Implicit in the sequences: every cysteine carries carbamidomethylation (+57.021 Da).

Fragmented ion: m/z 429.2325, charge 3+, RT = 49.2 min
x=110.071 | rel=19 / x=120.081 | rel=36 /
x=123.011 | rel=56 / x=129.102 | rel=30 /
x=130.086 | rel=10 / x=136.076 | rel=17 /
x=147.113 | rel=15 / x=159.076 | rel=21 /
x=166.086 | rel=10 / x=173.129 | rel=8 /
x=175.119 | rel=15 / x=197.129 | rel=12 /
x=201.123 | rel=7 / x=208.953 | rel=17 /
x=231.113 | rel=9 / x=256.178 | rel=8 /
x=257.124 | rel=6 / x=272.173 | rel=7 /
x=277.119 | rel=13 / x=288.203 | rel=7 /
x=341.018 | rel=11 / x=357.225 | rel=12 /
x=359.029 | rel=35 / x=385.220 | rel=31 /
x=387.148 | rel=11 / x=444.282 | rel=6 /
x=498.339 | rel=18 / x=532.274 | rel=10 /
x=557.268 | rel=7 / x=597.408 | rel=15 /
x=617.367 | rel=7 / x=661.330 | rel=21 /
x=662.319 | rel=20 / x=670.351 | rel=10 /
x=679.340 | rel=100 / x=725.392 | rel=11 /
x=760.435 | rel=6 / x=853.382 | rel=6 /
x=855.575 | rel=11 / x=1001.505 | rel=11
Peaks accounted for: immonium H at 110.07 | y1-18 at 129.10 | y1-17 at 130.09 | y1 at 147.11
Matches:
- EIVHESAIM(+15.99)IK 60%
- none of these 40%
Precursor neutral mass: 1284.676 Da

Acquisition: The digest was prepared with trypsin. What were the spectra measured on? Orbitrap Exploris 480.